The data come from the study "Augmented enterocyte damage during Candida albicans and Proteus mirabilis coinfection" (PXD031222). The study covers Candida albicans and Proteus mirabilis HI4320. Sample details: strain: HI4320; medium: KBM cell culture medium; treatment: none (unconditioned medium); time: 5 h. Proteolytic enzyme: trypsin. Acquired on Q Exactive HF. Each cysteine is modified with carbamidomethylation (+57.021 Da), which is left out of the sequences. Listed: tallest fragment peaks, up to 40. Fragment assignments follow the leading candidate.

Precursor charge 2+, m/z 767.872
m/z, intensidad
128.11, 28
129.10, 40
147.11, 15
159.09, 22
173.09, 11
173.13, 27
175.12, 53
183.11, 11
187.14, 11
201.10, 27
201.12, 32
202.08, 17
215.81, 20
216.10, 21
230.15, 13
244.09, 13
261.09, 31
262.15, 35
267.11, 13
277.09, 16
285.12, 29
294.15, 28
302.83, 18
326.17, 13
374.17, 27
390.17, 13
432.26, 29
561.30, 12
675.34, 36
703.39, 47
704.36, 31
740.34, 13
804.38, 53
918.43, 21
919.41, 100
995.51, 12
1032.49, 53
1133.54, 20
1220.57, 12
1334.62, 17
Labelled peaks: y1 +R at 175.12, y2 +S at 262.15, y4 +AV at 432.26, y5 +E at 561.30, y6 +N at 675.34, y7 +E at 804.38, y8 +N[+0.9840] at 919.41, y9 +L at 1032.49, y10 +T at 1133.54, y11 +S at 1220.57, y12 +N at 1334.62, b2 +VT at 201.12, b2-H2O at 183.11, a2 at 173.13, NS internal at 202.08, TN internal at 216.10, EN internal at 244.09
Peptide call: VTNSTLN[+0.9840]ENEAVSR (confidence 0.99)
Mods: deamidation on N7 | Formula: C61H103N19O27 | Calculated monoisotopic mass: 1533.7271 Da | Explained intensity: 52% | Cleavages seen: 11 of 13 | Stretches of unproven order: V1-T2, A11-V12